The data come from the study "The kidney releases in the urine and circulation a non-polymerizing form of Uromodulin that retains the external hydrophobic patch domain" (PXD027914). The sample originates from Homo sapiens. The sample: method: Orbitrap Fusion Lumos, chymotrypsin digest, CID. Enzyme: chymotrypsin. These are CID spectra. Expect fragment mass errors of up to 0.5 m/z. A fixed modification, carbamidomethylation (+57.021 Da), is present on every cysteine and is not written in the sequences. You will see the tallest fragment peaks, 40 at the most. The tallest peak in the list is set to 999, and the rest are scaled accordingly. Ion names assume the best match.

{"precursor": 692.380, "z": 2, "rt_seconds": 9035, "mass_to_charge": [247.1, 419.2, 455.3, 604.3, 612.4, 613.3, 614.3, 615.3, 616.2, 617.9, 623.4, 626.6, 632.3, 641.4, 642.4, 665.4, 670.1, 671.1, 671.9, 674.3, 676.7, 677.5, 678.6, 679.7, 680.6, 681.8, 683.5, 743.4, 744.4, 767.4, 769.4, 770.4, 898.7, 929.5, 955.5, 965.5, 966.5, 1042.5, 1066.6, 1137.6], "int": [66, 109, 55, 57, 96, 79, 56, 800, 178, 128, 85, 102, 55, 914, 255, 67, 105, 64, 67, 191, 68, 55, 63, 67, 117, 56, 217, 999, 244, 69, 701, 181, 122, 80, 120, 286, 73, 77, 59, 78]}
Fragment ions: 247.1: y2 +DL; 419.2: y4 +TA; 615.3: y6 +PV; 743.4: y7 +Q; 929.5: y8 +W; 1042.5: y9 +L; 455.3: b4; 641.4: b5 +W; 769.4: b6 +Q; 965.5: b8 +PV; 1066.6: b9 +T; 1137.6: b10 +A; 623.4: b5-H2O; 683.5: precursor-H2O(2+); 616.2: y6 iso1; 642.4: b5 iso1; 744.4: y7 iso1; 770.4: b6 iso1; 966.5: b8 iso1
Match: EIVLWQPVTADL, near certain, 99%
PTMs: none; Elemental formula: C65H102N14O19; Monoisotopic mass: 1382.7446 Da; Share of listed intensity explained: 75%; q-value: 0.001; Organism: Homo sapiens; Observed mass: 1382.745 Da; Stretches of unproven order: E1-V3, P7-V8, D11-L12